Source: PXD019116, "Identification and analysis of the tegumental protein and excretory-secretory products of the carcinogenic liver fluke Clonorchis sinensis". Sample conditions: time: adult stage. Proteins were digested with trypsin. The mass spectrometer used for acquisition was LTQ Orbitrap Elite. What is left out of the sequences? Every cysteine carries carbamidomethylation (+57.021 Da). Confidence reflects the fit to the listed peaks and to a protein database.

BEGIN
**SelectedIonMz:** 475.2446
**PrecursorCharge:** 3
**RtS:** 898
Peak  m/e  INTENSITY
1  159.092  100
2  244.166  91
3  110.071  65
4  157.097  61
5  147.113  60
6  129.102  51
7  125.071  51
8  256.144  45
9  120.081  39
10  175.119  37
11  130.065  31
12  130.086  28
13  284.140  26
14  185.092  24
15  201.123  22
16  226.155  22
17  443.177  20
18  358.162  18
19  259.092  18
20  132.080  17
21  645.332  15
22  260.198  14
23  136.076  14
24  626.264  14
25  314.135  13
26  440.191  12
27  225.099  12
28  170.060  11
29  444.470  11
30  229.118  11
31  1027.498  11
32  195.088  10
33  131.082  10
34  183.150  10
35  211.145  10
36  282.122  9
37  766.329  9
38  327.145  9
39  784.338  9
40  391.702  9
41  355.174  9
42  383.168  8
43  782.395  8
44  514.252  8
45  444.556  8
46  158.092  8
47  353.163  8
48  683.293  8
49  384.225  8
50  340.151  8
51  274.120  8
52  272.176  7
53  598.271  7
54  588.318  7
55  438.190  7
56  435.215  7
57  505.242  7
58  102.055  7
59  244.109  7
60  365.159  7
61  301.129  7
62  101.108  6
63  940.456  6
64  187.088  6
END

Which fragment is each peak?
[(101.108, "immonium K"), (110.071, "immonium H"), (129.102, "y1-H2O"), (130.086, "y1-NH3"), (147.113, "y1"), (159.092, "immonium W"), (183.150, "a2"), (211.145, "b2"), (226.155, "y2-H2O"), (244.166, "y2"), (282.122, "int(SHG)"), (301.129, "int(GWG)"), (383.168, "int(SASH)"), (384.225, "y4-H2O"), (391.702, "y7^2"), (435.215, "y8^2"), (438.190, "int(HGWG)"), (505.242, "y10-H2O^2"), (514.252, "y10^2"), (588.318, "y5"), (645.332, "y6"), (782.395, "y7"), (940.456, "y9"), (1027.498, "y10")]

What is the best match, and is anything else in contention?
1) IPWSASHGWGTPK (99%)

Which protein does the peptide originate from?
Branched-chain-amino-acid aminotransferase (CSKR_103937, A0A8T1MR01, Clonorchis sinensis), residues 86 to 98.

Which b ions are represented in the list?
b2.

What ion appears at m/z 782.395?
Assignment for m/z 782.395: y7, i.e. the last 7 residues (HGWGTPK), charge 1+.